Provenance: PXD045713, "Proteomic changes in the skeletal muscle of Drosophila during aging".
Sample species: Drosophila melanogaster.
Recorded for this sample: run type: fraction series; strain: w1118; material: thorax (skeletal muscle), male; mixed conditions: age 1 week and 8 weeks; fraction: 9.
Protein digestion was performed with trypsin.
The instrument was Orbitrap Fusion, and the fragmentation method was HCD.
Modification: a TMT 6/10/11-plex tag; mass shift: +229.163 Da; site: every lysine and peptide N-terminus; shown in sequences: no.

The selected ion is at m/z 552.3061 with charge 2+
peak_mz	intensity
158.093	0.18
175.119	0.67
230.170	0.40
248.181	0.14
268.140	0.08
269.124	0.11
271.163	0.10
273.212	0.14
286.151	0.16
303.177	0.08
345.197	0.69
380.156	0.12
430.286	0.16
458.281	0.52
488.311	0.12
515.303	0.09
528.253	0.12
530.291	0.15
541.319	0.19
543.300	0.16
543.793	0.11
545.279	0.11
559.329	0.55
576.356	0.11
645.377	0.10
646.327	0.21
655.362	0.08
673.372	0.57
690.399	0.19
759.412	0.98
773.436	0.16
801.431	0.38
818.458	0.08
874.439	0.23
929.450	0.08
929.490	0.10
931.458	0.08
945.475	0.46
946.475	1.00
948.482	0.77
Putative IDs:
1. DLTNQQR - 0.99
Modified residues: only the fixed ones
Calculated mass: 1102.5934 Da
Share of listed intensity explained: 62%
Cleavages seen: 6 of 6
Annotated peaks:
y1-NH3: 158.093
y1: 175.119
whole tag: 230.170
y2-NH3: 286.151
y2: 303.177
b1: 345.197
a2: 430.286
b2: 458.281
y4-NH3: 528.253
b3-H2O: 541.319
prec-H2O 2+: 543.300
prec-NH3 2+: 543.793
y4: 545.279
b3: 559.329
a4: 645.377
y5: 646.327
b4-H2O: 655.362
b4: 673.372
y6: 759.412
a5: 773.436
b5: 801.431
b6: 929.490